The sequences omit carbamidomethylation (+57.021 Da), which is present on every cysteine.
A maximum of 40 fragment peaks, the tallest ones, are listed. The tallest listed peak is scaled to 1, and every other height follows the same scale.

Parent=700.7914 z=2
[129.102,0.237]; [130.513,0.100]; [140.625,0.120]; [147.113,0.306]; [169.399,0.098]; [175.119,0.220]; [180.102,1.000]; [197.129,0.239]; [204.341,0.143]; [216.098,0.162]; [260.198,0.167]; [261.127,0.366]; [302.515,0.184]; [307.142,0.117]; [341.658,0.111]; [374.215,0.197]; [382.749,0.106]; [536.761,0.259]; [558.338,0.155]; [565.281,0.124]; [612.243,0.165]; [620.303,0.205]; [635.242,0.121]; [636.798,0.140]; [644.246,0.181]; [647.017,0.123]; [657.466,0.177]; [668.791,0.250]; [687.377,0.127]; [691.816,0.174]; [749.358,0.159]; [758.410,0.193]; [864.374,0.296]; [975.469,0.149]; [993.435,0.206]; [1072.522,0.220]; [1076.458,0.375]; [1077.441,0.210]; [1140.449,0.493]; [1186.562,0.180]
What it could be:
  IM[Oxidation]M[Oxidation]EDEACELK (confidence 99%)
Modified residues: oxidation on M2 and oxidation on M3
Formula: C55H93N13O23S3
Calculated monoisotopic mass: 1399.5669 Da
Bond coverage: 8 of 10
Observed mass: 1399.568 Da
Fragment assignments: 1140.449 = y9, 1076.458 = y9-CH4SO, 261.127 = b2, 147.113 = y1, 864.374 = y7, 668.791 = prec-CH4SO^2, 197.129 = b2-CH4SO, 129.102 = y1-H2O, 993.435 = y8, 620.303 = y5, 644.246 = y10^2, 260.198 = y2, 749.358 = y6, 635.242 = y10-H2O^2

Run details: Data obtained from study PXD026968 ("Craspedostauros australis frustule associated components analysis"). Sample: Craspedostauros australis. Conditions of this sample: material: frustule (cell wall) extract. The digestion used trypsin. The instrument used was Q Exactive HF.